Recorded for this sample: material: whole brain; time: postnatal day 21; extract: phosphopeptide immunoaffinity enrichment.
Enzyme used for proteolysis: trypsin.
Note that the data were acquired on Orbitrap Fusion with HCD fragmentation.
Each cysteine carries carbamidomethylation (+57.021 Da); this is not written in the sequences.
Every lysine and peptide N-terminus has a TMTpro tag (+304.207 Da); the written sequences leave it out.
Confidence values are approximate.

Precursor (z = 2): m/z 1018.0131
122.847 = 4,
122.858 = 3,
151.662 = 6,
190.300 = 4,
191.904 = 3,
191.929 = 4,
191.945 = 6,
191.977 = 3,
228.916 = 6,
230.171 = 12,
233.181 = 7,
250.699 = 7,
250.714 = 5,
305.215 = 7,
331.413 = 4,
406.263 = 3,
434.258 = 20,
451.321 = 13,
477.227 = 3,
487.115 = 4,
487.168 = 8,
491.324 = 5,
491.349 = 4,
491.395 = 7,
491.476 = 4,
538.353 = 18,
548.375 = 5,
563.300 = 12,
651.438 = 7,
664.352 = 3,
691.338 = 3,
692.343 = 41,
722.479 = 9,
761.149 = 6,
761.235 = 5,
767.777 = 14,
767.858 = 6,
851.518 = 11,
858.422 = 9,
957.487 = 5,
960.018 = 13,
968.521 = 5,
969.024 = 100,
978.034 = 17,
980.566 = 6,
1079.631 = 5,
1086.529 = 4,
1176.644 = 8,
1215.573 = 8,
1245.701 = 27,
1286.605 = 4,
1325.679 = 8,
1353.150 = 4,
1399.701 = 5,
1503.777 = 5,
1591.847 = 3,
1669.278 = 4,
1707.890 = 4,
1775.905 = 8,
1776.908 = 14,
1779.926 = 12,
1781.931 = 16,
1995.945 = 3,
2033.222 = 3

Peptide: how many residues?
Number of residues: 12.

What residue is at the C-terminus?
K = lysine.

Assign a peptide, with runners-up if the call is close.
EEEPS[Phospho]VEEALSK
Estimated probability: 0.99

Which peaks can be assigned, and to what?
305.215 -> whole tag; 406.263 -> a1; 434.258 -> b1; 451.321 -> y1; 538.353 -> y2; 563.300 -> b2; 651.438 -> y3; 664.352 -> a3; 692.343 -> b3; 722.479 -> y4; 851.518 -> y5; 858.422 -> b5-H3PO4; 957.487 -> b6-H3PO4; 969.024 -> p-H3PO4++; 980.566 -> y6; 1079.631 -> y7; 1086.529 -> b7-H3PO4; 1215.573 -> b8-H3PO4; 1245.701 -> y9-H3PO4; 1286.605 -> b9-H3PO4; 1325.679 -> y9-H2O; 1399.701 -> b10-H3PO4; 1503.777 -> y11-H3PO4

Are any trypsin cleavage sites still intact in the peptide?
Zero missed sites.

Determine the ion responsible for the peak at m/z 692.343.
The ion at m/z 692.343 is b3, corresponding to the first 3 residues (EEE), charge 1+.

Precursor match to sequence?
Using the theoretical m/z of 1018.0100, one obtains an error of +3.0 ppm.

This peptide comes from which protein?
Beta-adducin (Add2, Q9QYB8), residues 652 to 663.